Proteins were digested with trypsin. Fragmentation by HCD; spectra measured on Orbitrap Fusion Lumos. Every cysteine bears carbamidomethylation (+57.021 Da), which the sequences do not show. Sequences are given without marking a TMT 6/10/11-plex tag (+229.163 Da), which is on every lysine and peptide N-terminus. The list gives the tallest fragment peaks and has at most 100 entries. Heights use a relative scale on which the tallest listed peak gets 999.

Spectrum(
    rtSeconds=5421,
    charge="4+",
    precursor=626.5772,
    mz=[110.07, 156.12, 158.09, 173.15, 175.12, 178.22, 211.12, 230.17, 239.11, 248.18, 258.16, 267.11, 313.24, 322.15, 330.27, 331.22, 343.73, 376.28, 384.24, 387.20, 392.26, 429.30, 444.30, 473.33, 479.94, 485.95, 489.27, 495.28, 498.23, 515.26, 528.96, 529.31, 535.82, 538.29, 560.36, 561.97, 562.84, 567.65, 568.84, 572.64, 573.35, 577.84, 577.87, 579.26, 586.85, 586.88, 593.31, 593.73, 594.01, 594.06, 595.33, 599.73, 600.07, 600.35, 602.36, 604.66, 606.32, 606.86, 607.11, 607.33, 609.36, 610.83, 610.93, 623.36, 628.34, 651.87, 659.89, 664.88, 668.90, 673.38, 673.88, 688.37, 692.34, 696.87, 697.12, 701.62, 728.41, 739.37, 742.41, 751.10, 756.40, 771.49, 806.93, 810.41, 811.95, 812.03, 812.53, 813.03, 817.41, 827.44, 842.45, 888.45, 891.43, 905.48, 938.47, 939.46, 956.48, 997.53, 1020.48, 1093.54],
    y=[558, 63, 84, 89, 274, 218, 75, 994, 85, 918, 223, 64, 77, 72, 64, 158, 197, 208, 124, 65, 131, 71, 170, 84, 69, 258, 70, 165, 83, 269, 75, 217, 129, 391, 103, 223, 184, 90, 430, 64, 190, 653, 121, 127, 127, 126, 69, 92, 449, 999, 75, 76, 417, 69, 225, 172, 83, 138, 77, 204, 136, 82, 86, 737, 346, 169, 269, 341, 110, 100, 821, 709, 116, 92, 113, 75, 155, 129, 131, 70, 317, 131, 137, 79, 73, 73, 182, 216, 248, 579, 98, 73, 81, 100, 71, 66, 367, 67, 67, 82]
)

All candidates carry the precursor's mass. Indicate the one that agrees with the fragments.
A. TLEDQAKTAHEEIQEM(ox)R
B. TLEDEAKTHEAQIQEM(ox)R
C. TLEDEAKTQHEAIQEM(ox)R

Option B. b and y ions matched in the spectrum: 10 for A, 21 for B and 13 for C.

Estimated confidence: 0.99
Peak assignments:
immonium H: 110.07
y1-17: 158.09
y1: 175.12
intact tag: 230.17
y2-64: 258.16
y2: 322.15
b1: 331.22
y3-64: 387.20
b2: 444.30
b9(3+): 495.28
y4-64: 515.26
b10(3+): 538.29
b11(3+): 561.97
b3: 573.35
y4: 579.26
b12(3+): 604.66
b7(2+): 623.36
y5-64: 628.34
b8-18(2+): 664.88
b8(2+): 673.88
b4: 688.37
y5: 692.34
b9(2+): 742.41
y6-64: 756.40
b10(2+): 806.93
b5: 817.41
y7-64: 827.44
b11(2+): 842.45
b6: 888.45
y7: 891.43
y8-64: 956.48
y8: 1020.48
y9-64: 1093.54